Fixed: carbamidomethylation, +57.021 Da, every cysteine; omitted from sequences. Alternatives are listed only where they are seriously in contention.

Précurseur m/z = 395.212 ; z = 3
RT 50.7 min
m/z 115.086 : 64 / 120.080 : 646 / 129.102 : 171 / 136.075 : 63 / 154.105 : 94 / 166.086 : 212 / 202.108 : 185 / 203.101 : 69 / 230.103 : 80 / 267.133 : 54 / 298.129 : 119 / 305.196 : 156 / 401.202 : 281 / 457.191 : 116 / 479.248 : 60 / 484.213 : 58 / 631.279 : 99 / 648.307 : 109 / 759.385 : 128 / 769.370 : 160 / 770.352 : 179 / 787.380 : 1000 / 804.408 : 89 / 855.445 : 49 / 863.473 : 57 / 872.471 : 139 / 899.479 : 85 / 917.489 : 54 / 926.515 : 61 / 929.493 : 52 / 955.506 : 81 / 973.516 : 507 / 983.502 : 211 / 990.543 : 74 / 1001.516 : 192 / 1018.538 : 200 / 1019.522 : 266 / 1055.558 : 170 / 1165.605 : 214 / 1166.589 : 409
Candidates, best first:
- QERSFRITF [99%]
Formula: C53H82N16O15 | Share of listed intensity explained: 44% | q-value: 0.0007 | Protein: Nuclear pore glycoprotein p62 (NUP62, P37198) | Protein positions: 513-521 | Precursor neutral mass: 1182.614 Da | Order not fixed by the main ion series: R3-F5
Matched peaks:
m/z 115.086 : 64 = ? / 120.080 : 646 = immonium F / 129.102 : 171 = ? / 136.075 : 63 = ? / 154.105 : 94 = ? / 166.086 : 212 = y1+ / 202.108 : 185 = ? / 203.101 : 69 = ? / 230.103 : 80 = ? / 267.133 : 54 = y2+ / 298.129 : 119 = ? / 305.196 : 156 = ? / 401.202 : 281 = ? / 457.191 : 116 = ? / 479.248 : 60 = ? / 484.213 : 58 = b4-NH3+ / 631.279 : 99 = b5-NH3+ / 648.307 : 109 = b5+ / 759.385 : 128 = ? / 769.370 : 160 = ? / 770.352 : 179 = ? / 787.380 : 1000 = b6-NH3+ / 804.408 : 89 = b6+ / 855.445 : 49 = ? / 863.473 : 57 = ? / 872.471 : 139 = ? / 899.479 : 85 = b7-H2O+ / 917.489 : 54 = b7+ / 926.515 : 61 = y7+ / 929.493 : 52 = ? / 955.506 : 81 = ? / 973.516 : 507 = ? / 983.502 : 211 = ? / 990.543 : 74 = a8+ / 1001.516 : 192 = b8-NH3+ / 1018.538 : 200 = b8+ / 1019.522 : 266 = ? / 1055.558 : 170 = y8+ / 1165.605 : 214 = ? / 1166.589 : 409 = ?

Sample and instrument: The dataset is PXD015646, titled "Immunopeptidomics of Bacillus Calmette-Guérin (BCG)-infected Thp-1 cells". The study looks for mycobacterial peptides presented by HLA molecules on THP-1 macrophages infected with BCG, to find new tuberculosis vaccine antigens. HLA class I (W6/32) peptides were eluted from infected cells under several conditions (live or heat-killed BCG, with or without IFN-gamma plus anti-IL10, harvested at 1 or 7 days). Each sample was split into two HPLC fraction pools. Recorded for this sample: organism: Homo sapiens infected with Mycobacterium bovis BCG; strain: THP-1; material: macrophage-like cells (PMA-differentiated); treatment: infection with BCG-GFP; extract: HLA class I-bound peptides (W6/32 immunoprecipitation); fraction: pooled even HPLC fractions. The analysis was done without digesting the sample with a protease. The instrument was Orbitrap Fusion Lumos.